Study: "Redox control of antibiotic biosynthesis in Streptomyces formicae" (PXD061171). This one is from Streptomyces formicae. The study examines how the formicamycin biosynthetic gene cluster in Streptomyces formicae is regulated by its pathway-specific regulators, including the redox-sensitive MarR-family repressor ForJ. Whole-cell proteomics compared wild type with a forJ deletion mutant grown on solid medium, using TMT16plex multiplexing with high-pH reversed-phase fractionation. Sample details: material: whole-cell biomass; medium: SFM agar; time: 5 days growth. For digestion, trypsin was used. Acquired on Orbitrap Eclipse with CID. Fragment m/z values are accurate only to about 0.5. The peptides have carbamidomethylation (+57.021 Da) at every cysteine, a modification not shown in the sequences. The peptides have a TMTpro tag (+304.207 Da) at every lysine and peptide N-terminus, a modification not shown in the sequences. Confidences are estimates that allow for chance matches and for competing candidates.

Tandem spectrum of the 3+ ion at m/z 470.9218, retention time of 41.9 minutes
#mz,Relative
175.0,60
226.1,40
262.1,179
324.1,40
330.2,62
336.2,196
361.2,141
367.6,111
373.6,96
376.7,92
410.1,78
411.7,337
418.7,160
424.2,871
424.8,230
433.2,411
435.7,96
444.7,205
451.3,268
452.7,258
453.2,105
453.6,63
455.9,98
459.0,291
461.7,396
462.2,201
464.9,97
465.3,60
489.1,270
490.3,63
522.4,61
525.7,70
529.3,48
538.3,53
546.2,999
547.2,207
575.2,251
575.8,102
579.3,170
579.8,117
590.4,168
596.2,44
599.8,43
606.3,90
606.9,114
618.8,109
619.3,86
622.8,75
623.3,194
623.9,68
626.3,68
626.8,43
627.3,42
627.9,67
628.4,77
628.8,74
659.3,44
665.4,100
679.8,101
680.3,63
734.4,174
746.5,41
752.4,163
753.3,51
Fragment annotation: 175.0: y1, 262.1: y2, 330.2: y6++, 361.2: y3, 367.6: b5-H2O++, 373.6: y7++, 376.7: b5++, 424.2: b6-H2O++, 433.2: b6++, 452.7: b7-H2O++, 461.7: b7++, 464.9: p-H2O+++, 489.1: y4, 490.3: y4 isotope, 546.2: y5, 547.2: y5 isotope, 575.2: b9++, 618.8: b10++, 659.3: y6, 665.4: b4, 734.4: b5-H2O, 746.5: y7, 752.4: b5, 753.3: b5 isotope
Putative IDs: {"GSSESLGQVSR": "very high, 99%"}
Mods: only the fixed ones; Monoisotopic mass: 1409.7435 Da; Mass error: +0.0 ppm; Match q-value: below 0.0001; Neutral mass: 1409.744 Da